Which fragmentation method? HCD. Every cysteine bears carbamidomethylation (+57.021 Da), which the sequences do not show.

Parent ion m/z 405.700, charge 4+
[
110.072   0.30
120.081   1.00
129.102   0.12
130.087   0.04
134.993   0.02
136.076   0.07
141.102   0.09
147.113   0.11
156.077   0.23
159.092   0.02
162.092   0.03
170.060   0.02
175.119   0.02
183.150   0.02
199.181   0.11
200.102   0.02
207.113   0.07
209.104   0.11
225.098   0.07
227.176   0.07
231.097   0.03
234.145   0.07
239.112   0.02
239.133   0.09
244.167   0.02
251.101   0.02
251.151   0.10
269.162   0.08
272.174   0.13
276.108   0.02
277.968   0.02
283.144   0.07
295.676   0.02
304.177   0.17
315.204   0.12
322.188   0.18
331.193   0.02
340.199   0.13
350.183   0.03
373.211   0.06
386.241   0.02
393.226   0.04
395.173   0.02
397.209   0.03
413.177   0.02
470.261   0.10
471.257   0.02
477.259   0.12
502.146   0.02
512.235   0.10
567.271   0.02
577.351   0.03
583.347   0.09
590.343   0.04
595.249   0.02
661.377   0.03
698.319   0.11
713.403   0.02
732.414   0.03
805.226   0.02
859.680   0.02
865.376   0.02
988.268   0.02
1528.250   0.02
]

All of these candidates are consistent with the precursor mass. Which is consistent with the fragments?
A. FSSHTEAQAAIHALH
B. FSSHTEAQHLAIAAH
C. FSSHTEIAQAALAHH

A, sequence FSSHTEAQAAIHALH. Totals of matched b and y ions: 10 for A, 2 for B and 4 for C.

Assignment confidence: probable
Peak identities: 156.077 = y1 | 269.162 = y2 | 340.199 = y3 | 477.259 = y4 | 239.133 = y4++ | 590.343 = y5 | 295.676 = y5++ | 661.377 = y6 | 331.193 = y6++ | 732.414 = y7 | 251.151 = y2-H2O | 322.188 = y3-H2O | 207.113 = a2 | 200.102 = int(AQ) | 209.104 = int(HA) | 225.098 = int(SH) | 231.097 = int(TE) | 393.226 = int(AAIH) | 413.177 = int(SSHT) | 110.072 = immonium H | 120.081 = immonium F